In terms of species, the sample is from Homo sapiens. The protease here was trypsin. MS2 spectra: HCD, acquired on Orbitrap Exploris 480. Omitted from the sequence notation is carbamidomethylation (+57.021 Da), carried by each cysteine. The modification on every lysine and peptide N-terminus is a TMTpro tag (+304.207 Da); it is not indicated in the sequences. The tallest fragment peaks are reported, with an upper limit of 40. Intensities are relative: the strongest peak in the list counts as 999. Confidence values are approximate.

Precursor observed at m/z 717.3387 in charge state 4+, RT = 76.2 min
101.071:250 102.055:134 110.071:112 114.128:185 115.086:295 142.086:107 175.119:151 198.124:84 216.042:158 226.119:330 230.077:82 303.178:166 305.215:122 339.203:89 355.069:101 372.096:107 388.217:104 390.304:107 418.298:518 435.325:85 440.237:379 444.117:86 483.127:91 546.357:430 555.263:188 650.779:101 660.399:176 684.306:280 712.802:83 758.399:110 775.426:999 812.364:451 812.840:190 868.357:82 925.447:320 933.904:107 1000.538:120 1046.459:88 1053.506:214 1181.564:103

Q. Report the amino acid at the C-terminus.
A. Arginine, written R.

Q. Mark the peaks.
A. imm Q (101.071), imm E (102.055), imm H (110.071), y1 (175.119), int. PQ-CO (198.124), imm Y(ph) (216.042), int. PQ (226.119), int. ND (230.077), y2 (303.178), intact tag (305.215), int. PQL (339.203), int. Y[+79.9663]Q (372.096), a1 (390.304), b1 (418.298), y3 (440.237), int. AEY[+79.9663] (444.117), b2 (546.357), y4 (555.263), b3 (660.399), y5 (684.306), y10(2+) (712.802), b4-NH3 (758.399), b4 (775.426), y6 (812.364), y12(2+) (812.840), y13-H2O(2+) (868.357), y7 (925.447), y14(2+) (933.904), b6 (1000.538), y16(2+) (1046.459), y8 (1053.506), y9 (1181.564)

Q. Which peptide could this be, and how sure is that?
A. LQNDPQLEAEY[+79.9663]QQLQEDHQR
Estimated confidence: 99%

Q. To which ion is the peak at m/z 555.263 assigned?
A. Ion y4 is the peak at m/z 555.263: the last 4 residues (DHQR), charge 1+.

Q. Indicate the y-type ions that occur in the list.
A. y1, y2, y3, y4, y5, y6, y7, y8, y9, y10, y12, y14 and y16.

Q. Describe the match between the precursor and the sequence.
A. Since the calculated m/z is 717.3387, the error works out to +0.1 ppm.